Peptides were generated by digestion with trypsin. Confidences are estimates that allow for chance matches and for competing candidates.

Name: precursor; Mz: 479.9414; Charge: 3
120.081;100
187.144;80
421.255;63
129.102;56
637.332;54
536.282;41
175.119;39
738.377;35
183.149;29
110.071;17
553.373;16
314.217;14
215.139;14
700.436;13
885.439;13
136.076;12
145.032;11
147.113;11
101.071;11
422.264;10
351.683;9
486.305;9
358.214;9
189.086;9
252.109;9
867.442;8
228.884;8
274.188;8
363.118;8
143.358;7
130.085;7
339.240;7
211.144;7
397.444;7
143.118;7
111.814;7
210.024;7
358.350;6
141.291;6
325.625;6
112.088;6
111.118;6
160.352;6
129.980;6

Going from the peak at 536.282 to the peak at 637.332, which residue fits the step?
A difference of 101.050 is observed; it matches threonine (T), residue mass 101.048.

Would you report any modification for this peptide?
Negative.

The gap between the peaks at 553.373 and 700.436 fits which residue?
Gap 147.063: phenylalanine (F), residue mass 147.068.

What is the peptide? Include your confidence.
TLKPIFTTDFVR (high, 99%)

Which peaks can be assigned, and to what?
175.119  y1
274.188  y2
421.255  y3
536.282  y4
637.332  y5
738.377  y6
885.439  y7
215.139  b2
553.373  b5
700.436  b6
867.442  y7-H2O
187.144  a2
183.149  int PI-CO
211.144  int PI
339.240  int LKP
358.214  int PIF
486.305  int KPIF
112.088  immonium R-NH3
120.081  immonium F

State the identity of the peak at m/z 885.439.
That peak, m/z 885.439, is y7: the last 7 residues (FTTDFVR), charge 1+.

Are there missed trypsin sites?
Zero missed sites.